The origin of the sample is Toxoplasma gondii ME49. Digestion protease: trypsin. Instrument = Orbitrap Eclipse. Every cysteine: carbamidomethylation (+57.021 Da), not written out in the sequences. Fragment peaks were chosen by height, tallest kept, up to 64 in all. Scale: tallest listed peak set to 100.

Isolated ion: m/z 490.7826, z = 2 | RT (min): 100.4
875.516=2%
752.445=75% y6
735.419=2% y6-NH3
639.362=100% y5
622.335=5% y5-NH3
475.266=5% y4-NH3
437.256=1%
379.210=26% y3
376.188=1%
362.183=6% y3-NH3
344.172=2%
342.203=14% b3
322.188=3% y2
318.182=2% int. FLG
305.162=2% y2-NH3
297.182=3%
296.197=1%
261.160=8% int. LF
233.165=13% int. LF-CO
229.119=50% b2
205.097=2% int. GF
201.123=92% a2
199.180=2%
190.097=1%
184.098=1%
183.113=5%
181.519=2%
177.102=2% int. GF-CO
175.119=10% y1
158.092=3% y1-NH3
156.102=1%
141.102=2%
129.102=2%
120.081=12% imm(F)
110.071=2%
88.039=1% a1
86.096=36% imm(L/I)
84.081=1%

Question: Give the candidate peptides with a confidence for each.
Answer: DLLFLGFR
Confidence in the match: 99%